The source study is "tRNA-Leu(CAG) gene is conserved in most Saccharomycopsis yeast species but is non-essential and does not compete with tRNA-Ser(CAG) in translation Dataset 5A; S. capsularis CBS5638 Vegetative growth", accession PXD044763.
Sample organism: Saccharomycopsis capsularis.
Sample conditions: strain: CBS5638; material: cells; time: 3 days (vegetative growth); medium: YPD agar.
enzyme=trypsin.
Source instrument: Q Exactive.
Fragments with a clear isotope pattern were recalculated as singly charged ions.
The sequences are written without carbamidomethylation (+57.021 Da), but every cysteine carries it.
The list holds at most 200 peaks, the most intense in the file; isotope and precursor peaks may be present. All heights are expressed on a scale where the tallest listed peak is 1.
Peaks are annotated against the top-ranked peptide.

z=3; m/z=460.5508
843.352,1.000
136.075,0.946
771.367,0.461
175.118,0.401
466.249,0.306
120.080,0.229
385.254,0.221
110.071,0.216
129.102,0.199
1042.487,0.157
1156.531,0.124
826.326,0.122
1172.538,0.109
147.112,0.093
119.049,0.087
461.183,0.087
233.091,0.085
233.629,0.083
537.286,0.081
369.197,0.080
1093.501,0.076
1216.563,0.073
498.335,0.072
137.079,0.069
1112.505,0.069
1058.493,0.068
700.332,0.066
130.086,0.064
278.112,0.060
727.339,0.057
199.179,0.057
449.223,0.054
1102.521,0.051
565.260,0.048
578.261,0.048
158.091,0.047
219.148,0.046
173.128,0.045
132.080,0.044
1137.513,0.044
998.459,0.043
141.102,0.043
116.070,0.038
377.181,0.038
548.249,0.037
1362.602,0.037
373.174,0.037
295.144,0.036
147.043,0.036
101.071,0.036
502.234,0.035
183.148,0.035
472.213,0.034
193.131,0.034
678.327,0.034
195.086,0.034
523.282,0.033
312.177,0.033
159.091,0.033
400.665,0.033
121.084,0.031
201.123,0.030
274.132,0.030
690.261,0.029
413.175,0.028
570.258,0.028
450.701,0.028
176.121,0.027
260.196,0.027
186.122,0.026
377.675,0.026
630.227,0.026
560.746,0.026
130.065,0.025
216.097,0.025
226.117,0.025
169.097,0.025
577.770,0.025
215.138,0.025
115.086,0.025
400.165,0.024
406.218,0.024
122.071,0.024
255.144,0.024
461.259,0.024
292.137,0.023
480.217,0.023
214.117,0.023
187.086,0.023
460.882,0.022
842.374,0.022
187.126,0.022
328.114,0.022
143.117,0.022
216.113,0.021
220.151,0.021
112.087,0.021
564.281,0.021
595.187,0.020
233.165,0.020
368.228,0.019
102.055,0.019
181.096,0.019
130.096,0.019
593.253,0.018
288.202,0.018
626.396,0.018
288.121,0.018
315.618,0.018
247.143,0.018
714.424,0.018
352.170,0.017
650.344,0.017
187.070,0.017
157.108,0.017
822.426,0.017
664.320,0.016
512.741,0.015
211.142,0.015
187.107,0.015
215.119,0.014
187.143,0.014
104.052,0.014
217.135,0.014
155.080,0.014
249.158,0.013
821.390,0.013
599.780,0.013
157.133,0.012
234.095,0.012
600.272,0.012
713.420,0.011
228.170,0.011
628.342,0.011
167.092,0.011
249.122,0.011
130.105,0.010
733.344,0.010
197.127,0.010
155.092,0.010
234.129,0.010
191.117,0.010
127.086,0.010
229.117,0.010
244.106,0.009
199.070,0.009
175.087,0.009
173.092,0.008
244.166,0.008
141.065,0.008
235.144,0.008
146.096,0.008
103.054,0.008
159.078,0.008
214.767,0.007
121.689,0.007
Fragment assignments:
* 110.071 = immonium H
* 112.087 = immonium R-17
* 127.086 = internal-PG-28
* 136.075 = immonium Y
* 137.079 = immonium Y+i
* 141.102 = internal-AP-28
* 155.080 = internal-PG
* 157.108 = y1-18
* 158.091 = y1-17
* 167.092 = internal-GH-28
* 169.097 = internal-AP
* 173.128 = internal-VT-28
* 175.118 = y1
* 176.121 = y1+i
* 186.122 = internal-NV-28
* 195.086 = internal-GH
* 201.123 = internal-VT
* 214.117 = internal-NV
* 226.117 = internal-APG
* 233.629 = y4(2+)
* 234.129 = y4(2+)+i
* 278.112 = b2
* 292.137 = internal-PGH
* 312.177 = y2
* 352.170 = y3-17
* 369.197 = y3
* 377.181 = b3
* 449.223 = y4-17
* 466.249 = y4
* 502.234 = y9(2+)
* 537.286 = y5
* 599.780 = y11-18(2+)
* 600.272 = y11-17(2+)
* 690.261 = y6
* 826.326 = b7-17
* 843.352 = b7
* 1102.521 = y10
* 1216.563 = y11
Top hit: YNVTVIDAPGHR with a calcium ion in place of two protons (+37.947 Da); the site is not settled 0.90
Protein match: Elongation factor 1-alpha (DASC09_009800, A0AAV5QFD5)
Residues: 85-96